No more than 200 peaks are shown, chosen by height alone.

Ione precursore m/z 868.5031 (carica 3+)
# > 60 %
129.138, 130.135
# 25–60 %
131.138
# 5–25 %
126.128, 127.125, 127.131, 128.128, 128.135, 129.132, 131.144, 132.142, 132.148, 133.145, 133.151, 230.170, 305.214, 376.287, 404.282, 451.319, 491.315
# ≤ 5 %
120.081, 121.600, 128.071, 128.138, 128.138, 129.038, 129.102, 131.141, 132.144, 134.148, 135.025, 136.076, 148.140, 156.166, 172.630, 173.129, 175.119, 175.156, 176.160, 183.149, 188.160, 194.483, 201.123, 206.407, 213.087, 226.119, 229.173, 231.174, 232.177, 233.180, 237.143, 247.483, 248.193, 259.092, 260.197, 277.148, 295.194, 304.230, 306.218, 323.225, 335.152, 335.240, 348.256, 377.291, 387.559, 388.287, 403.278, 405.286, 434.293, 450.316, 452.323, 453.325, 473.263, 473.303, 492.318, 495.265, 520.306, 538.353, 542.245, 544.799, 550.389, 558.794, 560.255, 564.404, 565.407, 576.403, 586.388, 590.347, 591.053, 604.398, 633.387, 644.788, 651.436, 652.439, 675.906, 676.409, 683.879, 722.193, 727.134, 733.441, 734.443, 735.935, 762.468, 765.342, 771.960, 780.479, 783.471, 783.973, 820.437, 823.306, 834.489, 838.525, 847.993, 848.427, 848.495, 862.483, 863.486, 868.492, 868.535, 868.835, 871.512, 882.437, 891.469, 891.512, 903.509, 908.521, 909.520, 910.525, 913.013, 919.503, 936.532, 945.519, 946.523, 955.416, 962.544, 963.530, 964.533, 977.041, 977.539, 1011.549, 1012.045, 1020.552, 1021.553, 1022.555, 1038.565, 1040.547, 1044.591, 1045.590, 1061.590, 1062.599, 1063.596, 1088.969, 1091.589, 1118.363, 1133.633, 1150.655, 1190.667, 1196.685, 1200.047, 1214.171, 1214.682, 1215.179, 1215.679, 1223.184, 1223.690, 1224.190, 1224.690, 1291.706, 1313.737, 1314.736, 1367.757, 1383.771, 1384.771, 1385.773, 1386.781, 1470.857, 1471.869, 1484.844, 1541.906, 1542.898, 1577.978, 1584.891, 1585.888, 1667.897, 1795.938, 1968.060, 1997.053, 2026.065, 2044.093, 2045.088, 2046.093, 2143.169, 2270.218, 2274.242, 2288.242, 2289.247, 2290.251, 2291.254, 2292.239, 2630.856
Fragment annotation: tag reporter = 126.128; tag reporter = 127.125; tag reporter = 127.131; tag reporter = 128.128; tag reporter = 128.135; tag reporter = 128.138; tag reporter = 128.138; tag reporter = 129.132; tag reporter = 129.138; tag reporter = 130.135; tag reporter = 131.138; tag reporter = 131.141; tag reporter = 131.144; tag reporter = 132.142; tag reporter = 132.144; tag reporter = 132.148; tag reporter = 133.145; tag reporter = 133.151; tag reporter = 134.148; SI-CO internal = 173.129; SI internal = 201.123; EE internal = 259.092; tag ion = 305.214; tag ion isotope = 306.218; a1 = 376.287; a1 isotope = 377.291; b1 = 404.282; b1 isotope = 405.286; y1-NH3 = 434.293; y1 = 451.319; y1 isotope = 452.323; y1 2nd isotope = 453.325; b2-H2O = 473.303; b2 = 491.315; b2 isotope = 492.318; y2 = 564.404; y2 isotope = 565.407; a3 = 576.403; b3-H2O = 586.388; b3 = 604.398; AK(+304.21)E internal = 633.387; y3 = 651.436; y3 isotope = 652.439; b4 = 733.441; b4 isotope = 734.443; y7++ = 735.935; y4-H2O = 762.468; y4 = 780.479; b9++ = 783.471; b9++ isotope = 783.973; K(+304.21)EEE internal = 820.437; a5 = 834.489; b10++ = 847.993; b10++ isotope = 848.495; b5 = 862.483; b5 isotope = 863.486; y10++ = 871.512; y5-H2O = 891.512; b11-H2O++ = 903.509; y5 = 909.520; y5 isotope = 910.525; b6-H2O = 945.519; b6-H2O isotope = 946.523; b6 = 963.530; b6 isotope = 964.533; b12++ = 977.041; b12++ isotope = 977.539; b13-H2O++ = 1011.549; b13-H2O++ isotope = 1012.045; b13++ = 1020.552; y6 = 1038.565; b7-H2O = 1044.591; b7-H2O isotope = 1045.590; b7 = 1062.599; b7 isotope = 1063.596; b8 = 1133.633; y7 = 1470.857; y7 isotope = 1471.869; y8 = 1541.906; y8 isotope = 1542.898
Best match: (+304.21)-VSIEETVAK(+304.21)EEESLK(+304.21), confident, 99%
Modified residues: a TMTpro tag on the N-terminus, a TMTpro tag on K9 and a TMTpro tag on K15
Calculated monoisotopic mass: 2602.4887 Da
Mass error: -0.5 ppm
Explained intensity: 79%
Bond coverage: 14 of 14
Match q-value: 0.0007
Organism: Rattus norvegicus
Precursor neutral mass: 2602.487 Da
Order taken from the database: none

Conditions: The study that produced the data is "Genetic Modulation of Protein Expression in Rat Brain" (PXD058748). This one is from Rattus norvegicus. Conditions of this sample: material: whole brain. The proteins had been digested by trypsin. Fragmentation: HCD; instrument: Orbitrap Fusion.